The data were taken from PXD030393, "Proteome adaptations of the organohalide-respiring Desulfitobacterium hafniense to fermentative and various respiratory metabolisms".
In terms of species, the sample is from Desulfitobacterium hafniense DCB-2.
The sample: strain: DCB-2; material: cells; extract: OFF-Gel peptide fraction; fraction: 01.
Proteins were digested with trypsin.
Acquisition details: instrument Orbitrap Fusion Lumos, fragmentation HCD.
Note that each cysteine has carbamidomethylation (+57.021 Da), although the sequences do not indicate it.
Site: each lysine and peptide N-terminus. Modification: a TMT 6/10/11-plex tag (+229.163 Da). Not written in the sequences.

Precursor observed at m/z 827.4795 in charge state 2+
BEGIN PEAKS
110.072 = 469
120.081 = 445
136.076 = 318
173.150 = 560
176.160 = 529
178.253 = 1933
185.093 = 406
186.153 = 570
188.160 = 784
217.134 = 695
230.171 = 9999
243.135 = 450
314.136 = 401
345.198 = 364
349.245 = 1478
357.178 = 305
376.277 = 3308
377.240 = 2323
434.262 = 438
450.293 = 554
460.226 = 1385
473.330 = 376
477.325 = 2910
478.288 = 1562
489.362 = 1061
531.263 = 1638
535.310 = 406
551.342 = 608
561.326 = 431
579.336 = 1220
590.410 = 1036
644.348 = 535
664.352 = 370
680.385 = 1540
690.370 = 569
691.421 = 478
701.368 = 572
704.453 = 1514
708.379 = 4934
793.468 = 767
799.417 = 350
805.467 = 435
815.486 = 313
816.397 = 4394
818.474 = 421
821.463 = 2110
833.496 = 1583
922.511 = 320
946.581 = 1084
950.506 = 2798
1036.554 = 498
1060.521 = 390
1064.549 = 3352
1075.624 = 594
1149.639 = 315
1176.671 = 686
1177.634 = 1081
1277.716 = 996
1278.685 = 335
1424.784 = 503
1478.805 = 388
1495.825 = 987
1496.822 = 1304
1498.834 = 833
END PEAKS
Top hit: FTTEIENITK
Assignment confidence: almost certain, 99%
Molecular formula: C69[13C]8H126N14[15N]2O23
Calculated mass: 1652.9391 Da
Share of listed intensity explained: 69%
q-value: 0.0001
Source protein: Methyl-accepting chemotaxis sensory transducer (Dhaf_0283, B8G0T2)
Protein positions: 408-417
Species: Desulfitobacterium hafniense
Precursor neutral mass: 1652.944 Da
Explained peaks: 120.08 is Imm-F; 230.17 is tag ion; 243.14 is internal EI; 349.25 is a1; 357.18 is internal IEN; 376.28 is y1; 377.24 is b1; 450.29 is a2; 477.33 is y2; 478.29 is b2; 551.34 is a3; 561.33 is b3-18; 579.34 is b3; 590.41 is y3; 680.39 is a4; 690.37 is b4-18; 704.45 is y4; 708.38 is b4; 793.47 is a5; 815.49 is y5-18; 818.47 is prec-18^2; 821.46 is b5; 833.50 is y5; 922.51 is a6; 946.58 is y6; 950.51 is b6; 1036.55 is a7; 1064.55 is b7; 1075.62 is y7; 1149.64 is a8; 1176.67 is y8; 1177.63 is b8; 1277.72 is y9; 1278.69 is b9